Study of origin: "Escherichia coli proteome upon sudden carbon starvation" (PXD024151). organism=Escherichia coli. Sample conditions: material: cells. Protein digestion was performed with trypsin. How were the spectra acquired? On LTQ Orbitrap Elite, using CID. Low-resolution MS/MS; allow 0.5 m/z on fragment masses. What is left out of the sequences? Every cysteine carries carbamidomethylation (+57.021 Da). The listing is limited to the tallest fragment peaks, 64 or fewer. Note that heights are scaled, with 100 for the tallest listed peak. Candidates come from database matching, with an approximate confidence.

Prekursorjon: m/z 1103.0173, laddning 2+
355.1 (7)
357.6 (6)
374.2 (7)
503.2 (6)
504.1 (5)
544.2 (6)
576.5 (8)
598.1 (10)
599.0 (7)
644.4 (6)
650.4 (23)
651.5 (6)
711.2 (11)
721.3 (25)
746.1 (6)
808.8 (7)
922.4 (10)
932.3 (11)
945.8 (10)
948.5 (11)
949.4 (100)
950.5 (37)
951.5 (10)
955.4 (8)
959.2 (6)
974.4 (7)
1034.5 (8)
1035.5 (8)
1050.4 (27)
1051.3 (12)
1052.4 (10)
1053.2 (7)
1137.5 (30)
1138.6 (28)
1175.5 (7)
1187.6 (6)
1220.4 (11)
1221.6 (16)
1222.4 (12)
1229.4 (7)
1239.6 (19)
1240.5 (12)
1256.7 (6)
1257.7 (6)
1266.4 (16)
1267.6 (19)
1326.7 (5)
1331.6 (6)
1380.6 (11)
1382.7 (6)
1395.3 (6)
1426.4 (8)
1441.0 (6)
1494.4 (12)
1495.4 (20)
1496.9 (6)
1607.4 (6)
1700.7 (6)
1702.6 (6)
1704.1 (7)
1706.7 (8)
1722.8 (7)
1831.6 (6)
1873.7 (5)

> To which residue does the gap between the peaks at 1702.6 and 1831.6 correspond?
Observed 129.0, residue mass 129.0, matched to glutamate (E).

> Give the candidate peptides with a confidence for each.
(pyro)-QGEGKDLNNESTPMAFENIK
Confidence in the match: 0.99

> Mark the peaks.
949.4 (y8), 950.5 (y8 M+1), 1137.5 (y10), 1050.4 (y9), 721.3 (y6), 650.4 (y5), 1266.4 (y11), 1380.6 (y12), 711.2 (b7), 932.3 (y8-NH3), 598.1 (b6), 922.4 (b9-NH3), 355.1 (b4), 374.2 (y3), 1722.8 (y15), 503.2 (y4), 1831.6 (b17), 651.5 (y5 M+1), 1702.6 (b16)

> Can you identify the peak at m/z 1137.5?
Ion y10 is the peak at m/z 1137.5: the last 10 residues (STPMAFENIK), charge 1+.

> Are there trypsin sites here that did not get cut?
1 missed, following K5.

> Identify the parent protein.
Uncharacterized lipoprotein YdcL (ydcL, P64452), residues 185 to 204.